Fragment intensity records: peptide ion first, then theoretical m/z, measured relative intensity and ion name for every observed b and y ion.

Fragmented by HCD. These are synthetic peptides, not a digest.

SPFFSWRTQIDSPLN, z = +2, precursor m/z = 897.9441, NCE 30
133.061 ... 10 [y1]
185.092 ... 28 [b2]
246.145 ... 14 [y2]
332.160 ... 37 [b3]
343.198 ... 100 [y3]
430.230 ... 23 [y4]
479.229 ... 14 [b4]
545.257 ... 4 [y5]
566.261 ... 6 [b5]
569.277 ... 8 [b9++]
625.819 ... 4 [b10++]
658.341 ... 3 [y6]
683.333 ... 16 [b11++]
726.849 ... 11 [b12++]
732.367 ... 2 [y12++]
775.375 ... 7 [b13++]
831.917 ... 2 [b14++]
887.447 ... 9 [y8]
908.441 ... 9 [b7]
1009.489 ... 3 [b8]
1043.548 ... 7 [y9]
1137.548 ... 13 [b9]
1229.627 ... 8 [y10]
1250.632 ... 16 [b10]
1316.659 ... 15 [y11]
1365.659 ... 44 [b11]
1452.691 ... 40 [b12]
1463.728 ... 8 [y12]
1610.796 ... 3 [y13]

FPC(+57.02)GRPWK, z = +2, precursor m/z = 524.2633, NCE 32
147.113 ... 6 [y1]
245.128 ... 4 [b2]
402.203 ... 10 [y6++]
405.159 ... 2 [b3]
430.245 ... 3 [y3]
450.729 ... 100 [y7++]
643.367 ... 14 [y5]
803.398 ... 42 [y6]
900.451 ... 13 [y7]

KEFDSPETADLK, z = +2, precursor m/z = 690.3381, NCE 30
147.113 ... 37 [y1]
258.145 ... 13 [b2]
260.197 ... 86 [y2]
375.224 ... 13 [y3]
387.206 ... 8 [y7++]
405.213 ... 14 [b3]
446.261 ... 10 [y4]
520.240 ... 34 [b4]
547.309 ... 18 [y5]
607.272 ... 17 [b5]
617.285 ... 1 [b11++]
676.351 ... 2 [y6]
773.404 ... 48 [y7]
833.368 ... 14 [b7]
860.436 ... 68 [y8]
934.415 ... 6 [b8]
975.463 ... 33 [y9]
1005.452 ... 8 [b9]
1120.479 ... 87 [b10]
1122.531 ... 100 [y10]
1233.563 ... 22 [b11]
1251.574 ... 54 [y11]

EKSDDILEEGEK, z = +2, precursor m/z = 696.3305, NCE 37
147.113 ... 56 [y1]
258.145 ... 41 [b2]
276.155 ... 15 [y2]
333.177 ... 100 [y3]
345.177 ... 13 [b3]
460.204 ... 10 [b4]
462.219 ... 97 [y4]
530.246 ... 5 [b9++]
575.231 ... 8 [b5]
591.262 ... 80 [y5]
631.809 ... 13 [y11++]
688.315 ... 3 [b6]
704.346 ... 89 [y6]
801.399 ... 5 [b7]
817.430 ... 38 [y7]
932.457 ... 30 [y8]
1047.484 ... 30 [y9]
1116.505 ... 11 [b10]
1134.516 ... 84 [y10]

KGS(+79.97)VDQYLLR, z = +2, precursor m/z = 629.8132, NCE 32
175.119 ... 65 [y1]
186.124 ... 89 [b2]
288.203 ... 20 [y2]
353.122 ... 4 [b3]
401.287 ... 22 [y3]
564.350 ... 33 [y4]
567.217 ... 13 [b5]
692.409 ... 98 [y5]
807.436 ... 100 [y6]
906.504 ... 67 [y7]
971.423 ... 7 [b8]
1073.503 ... 4 [y8]
1130.524 ... 9 [y9]

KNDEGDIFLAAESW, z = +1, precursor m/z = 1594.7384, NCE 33
205.097 ... 4 [y1]
243.145 ... 9 [b2]
292.129 ... 8 [y2]
358.172 ... 18 [b3]
487.215 ... 10 [b4]
544.236 ... 23 [b5]
563.246 ... 3 [y5]
659.263 ... 100 [b6]
676.330 ... 4 [y6]
772.347 ... 78 [b7]
823.398 ... 4 [y7]
919.416 ... 68 [b8]
936.483 ... 3 [y8]
1032.500 ... 58 [b9]
1103.537 ... 52 [b10]
1174.574 ... 29 [b11]
1303.616 ... 20 [b12]
1390.649 ... 7 [b13]

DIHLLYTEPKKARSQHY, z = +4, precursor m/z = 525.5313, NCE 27
182.081 ... 24 [y1]
229.118 ... 7 [b2]
319.140 ... 3 [y2]
366.177 ... 38 [b3]
372.209 ... 70 [y9+++]
378.208 ... 2 [b6++]
428.732 ... 2 [b7++]
445.236 ... 5 [y7++]
448.905 ... 8 [y11+++]
479.261 ... 17 [b4]
503.260 ... 12 [y12+++]
509.283 ... 9 [y8++]
522.631 ... 2 [b13+++]
540.955 ... 27 [y13+++]
557.809 ... 97 [y9++]
578.649 ... 45 [y14+++]
592.345 ... 22 [b5]
594.328 ... 2 [b15+++]
622.331 ... 11 [y10++]
624.336 ... 100 [y15+++]
640.015 ... 35 [b16+++]
672.855 ... 25 [y11++]
754.386 ... 27 [y12++]
755.409 ... 15 [b6]
761.369 ... 2 [y6]
810.928 ... 13 [y13++]
856.456 ... 5 [b7]
867.470 ... 2 [y14++]
889.464 ... 3 [y7]
985.499 ... 3 [b8]

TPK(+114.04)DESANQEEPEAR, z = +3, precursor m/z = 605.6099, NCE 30
175.119 ... 5 [y1]
199.108 ... 4 [b2]
236.629 ... 20 [y4++]
246.156 ... 12 [y2]
375.199 ... 4 [y3]
429.701 ... 2 [y7++]
441.246 ... 3 [b3]
472.251 ... 100 [y4]
479.217 ... 11 [b8++]
486.723 ... 2 [y8++]
543.247 ... 8 [b9++]
556.273 ... 2 [b4]
601.294 ... 54 [y5]
607.768 ... 6 [b10++]
672.289 ... 2 [b11++]
685.315 ... 6 [b5]
730.337 ... 53 [y6]
772.347 ... 8 [b6]
843.384 ... 25 [b7]
857.387 ... 4 [y14++]
858.395 ... 14 [y7]
957.427 ... 14 [b8]
972.438 ... 4 [y8]
1085.486 ... 4 [b9]
1214.528 ... 2 [b10]